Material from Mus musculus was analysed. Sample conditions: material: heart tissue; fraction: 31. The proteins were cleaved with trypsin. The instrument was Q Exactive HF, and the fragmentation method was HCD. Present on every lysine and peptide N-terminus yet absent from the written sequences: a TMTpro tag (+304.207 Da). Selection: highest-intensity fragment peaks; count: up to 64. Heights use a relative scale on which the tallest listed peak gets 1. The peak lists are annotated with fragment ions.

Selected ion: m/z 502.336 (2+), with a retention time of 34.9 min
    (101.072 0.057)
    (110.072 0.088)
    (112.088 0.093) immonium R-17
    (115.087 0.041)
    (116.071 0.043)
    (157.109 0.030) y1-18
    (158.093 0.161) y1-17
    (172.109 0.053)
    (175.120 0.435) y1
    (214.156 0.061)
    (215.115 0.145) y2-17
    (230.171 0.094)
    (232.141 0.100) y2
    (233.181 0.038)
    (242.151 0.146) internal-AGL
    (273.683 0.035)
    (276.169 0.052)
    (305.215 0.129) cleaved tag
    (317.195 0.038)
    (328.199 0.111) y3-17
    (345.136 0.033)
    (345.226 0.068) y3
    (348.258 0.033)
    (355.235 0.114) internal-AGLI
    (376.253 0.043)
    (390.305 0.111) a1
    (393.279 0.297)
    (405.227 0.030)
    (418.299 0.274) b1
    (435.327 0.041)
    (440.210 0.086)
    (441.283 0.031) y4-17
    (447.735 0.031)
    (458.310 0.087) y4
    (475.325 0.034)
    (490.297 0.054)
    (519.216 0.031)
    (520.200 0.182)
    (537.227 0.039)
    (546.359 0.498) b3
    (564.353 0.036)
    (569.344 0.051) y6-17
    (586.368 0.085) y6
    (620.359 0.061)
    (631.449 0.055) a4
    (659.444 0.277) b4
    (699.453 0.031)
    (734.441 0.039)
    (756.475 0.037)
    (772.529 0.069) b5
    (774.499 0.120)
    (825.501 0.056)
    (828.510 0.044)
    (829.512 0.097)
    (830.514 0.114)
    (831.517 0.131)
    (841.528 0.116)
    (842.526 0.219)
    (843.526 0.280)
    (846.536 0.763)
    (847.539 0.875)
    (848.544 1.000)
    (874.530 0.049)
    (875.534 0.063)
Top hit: LAGLIGR [tentative] / LAGLLGR [tentative]
Precursor neutral mass: 1002.657 Da